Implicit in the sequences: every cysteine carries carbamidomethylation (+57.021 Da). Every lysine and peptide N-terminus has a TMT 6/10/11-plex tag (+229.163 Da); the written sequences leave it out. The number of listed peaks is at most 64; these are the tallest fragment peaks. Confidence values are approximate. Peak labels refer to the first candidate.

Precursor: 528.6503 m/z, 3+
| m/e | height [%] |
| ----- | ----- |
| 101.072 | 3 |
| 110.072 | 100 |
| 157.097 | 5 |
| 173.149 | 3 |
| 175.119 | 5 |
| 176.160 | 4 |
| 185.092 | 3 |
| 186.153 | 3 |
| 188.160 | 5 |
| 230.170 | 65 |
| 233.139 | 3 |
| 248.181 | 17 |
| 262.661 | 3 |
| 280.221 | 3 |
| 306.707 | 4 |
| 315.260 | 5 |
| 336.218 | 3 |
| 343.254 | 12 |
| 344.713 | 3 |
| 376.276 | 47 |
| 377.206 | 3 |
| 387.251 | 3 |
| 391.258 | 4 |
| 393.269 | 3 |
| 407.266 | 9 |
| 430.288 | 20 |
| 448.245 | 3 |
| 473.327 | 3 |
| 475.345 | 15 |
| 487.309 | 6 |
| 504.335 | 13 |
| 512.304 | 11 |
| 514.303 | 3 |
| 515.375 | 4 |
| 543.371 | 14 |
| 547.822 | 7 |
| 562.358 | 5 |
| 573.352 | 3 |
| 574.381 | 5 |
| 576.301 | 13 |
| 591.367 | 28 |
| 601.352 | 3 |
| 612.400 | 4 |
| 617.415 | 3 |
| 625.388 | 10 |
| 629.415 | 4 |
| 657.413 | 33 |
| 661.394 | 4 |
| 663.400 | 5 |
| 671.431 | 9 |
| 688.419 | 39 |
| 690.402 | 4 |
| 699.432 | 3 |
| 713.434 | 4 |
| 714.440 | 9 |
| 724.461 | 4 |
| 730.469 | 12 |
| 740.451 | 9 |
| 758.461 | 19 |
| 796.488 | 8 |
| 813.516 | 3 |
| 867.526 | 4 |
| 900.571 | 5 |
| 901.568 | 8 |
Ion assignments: y1 +K = 376.276 | y2 +V = 475.345 | y3 +H = 612.400 | y3^2 = 306.707 | y4 +S = 699.432 | y5 +P = 796.488 | b1 +M(+15.99) = 377.206 | b2 +A = 448.245 | b3 +Q = 576.301 | b3-64 = 512.304 | b4-64 = 625.388 | b5-64 = 724.461 | imm(Q) = 101.072 | imm(H) = 110.072 | cleaved tag = 230.170
Candidates: {"M(+15.99)AQLVPSHVK": "95%"}
Molecular formula: C65[13C]8H124N16[15N]2O18S; Theoretical neutral mass: 1582.9271 Da; Precursor error: +1.3 ppm; Bonds covered: 8 of 9; Source protein: Epoxide hydrolase 1 (EPHX1, P07099); Taxon: Homo sapiens; Specificity: one end was not made by the enzyme; Residues the ladder does not order: L4-V5
Likely interfering peptide: LSINTHPSQK [z=3] - b2 = 430.288 | y2 = 504.335 | b3 = 543.371 | y3 = 591.367 | b4 = 657.413 | y4 = 688.419 | b5 = 758.461

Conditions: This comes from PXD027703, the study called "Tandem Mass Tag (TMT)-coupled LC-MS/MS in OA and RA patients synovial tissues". The sample originates from Homo sapiens. Conditions of this sample: run type: fraction series; material: synovial tissue; mixed groups: rheumatoid arthritis pools and osteoarthritis pools; extract: high pH reversed-phase peptide fraction. Proteins were subjected to digestion with trypsin. How were the spectra acquired? On Q Exactive, using HCD.